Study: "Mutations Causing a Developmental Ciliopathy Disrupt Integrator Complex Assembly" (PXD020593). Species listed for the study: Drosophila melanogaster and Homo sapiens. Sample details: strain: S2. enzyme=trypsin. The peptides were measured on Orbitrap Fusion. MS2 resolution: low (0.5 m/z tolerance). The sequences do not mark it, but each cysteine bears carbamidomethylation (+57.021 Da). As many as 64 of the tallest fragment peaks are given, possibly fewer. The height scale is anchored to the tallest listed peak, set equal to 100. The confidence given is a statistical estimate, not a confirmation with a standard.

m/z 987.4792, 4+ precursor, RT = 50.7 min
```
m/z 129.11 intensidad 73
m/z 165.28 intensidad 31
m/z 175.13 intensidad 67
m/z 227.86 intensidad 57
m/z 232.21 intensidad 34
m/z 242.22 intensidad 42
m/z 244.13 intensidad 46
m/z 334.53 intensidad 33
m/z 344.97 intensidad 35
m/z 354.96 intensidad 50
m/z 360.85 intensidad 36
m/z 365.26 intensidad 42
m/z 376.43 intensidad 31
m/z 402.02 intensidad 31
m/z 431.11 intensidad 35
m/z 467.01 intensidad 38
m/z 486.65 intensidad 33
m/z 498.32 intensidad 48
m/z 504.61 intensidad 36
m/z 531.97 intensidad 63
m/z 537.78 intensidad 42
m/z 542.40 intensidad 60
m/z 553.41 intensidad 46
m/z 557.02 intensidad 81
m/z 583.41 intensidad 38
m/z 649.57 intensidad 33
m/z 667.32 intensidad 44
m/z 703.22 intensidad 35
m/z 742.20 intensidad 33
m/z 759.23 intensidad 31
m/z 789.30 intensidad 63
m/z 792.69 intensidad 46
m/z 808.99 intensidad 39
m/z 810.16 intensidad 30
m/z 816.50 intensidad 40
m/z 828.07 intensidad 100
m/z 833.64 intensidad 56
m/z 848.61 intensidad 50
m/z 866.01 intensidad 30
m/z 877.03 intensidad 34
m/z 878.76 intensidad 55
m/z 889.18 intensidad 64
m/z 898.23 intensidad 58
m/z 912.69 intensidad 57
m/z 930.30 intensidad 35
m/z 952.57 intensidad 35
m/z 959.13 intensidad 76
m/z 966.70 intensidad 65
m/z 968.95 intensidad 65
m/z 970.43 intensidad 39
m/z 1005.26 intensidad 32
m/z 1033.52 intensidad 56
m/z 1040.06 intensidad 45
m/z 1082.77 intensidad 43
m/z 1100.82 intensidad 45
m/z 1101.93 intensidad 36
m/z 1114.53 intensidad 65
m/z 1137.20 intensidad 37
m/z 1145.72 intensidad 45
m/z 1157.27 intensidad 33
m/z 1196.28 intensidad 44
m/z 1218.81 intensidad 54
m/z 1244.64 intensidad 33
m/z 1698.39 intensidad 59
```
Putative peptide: none found
Precursor neutral mass: 3945.888 Da